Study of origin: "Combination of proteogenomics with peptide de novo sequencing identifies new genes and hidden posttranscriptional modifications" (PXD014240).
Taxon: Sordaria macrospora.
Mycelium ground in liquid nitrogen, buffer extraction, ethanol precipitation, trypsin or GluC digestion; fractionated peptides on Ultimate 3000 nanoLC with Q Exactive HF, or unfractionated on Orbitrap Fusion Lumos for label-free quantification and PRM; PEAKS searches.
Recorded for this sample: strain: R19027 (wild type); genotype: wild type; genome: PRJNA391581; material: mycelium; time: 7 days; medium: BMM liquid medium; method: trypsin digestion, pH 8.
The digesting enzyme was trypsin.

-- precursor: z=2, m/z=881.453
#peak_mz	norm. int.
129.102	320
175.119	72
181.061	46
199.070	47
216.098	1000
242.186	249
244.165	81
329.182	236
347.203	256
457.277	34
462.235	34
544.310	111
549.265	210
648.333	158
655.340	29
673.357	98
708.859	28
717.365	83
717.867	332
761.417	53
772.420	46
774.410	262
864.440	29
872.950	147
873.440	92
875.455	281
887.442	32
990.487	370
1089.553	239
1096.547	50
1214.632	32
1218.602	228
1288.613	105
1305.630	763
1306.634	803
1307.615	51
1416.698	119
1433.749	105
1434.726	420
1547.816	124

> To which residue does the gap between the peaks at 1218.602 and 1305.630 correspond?
Spacing 87.028 -> serine (S), residue mass 87.032.

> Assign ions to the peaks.
y1 175.119 | y3 347.203 | y4 462.235 | y5 549.265 | y6 648.333 | y7 761.417 | y8 875.455 | y9 990.487 | y10 1089.553 | y11 1218.602 | y12 1305.630 | y13(2+) 717.365 | b2 216.098 | b3 329.182 | b4 457.277 | b5 544.310 | b6 673.357 | b7 772.420 | b8 887.442 | y12-17 1288.613 | y13-17 1416.698 | y13-17(2+) 708.859 | b2-17 199.070 | b6-18 655.340 | precursor-17(2+) 872.950 | int. IK 242.186 | y12 M+1 1306.634

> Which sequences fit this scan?
SQIKSEVDNLVSDATR
Probability correct: 0.99

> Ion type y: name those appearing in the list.
y1, y3, y4, y5, y6, y7, y8, y9, y10, y11, y12 and y13.

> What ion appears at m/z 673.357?
That's b6 at m/z 673.357, in other words the first 6 residues (SQIKSE), charge 1+.

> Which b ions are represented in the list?
b2, b3, b4, b5, b6, b7 and b8.

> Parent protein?
t-SNARE coiled-coil homology domain-containing protein (SMACR_07823, A0A8S8ZLB6), residues 130 to 145.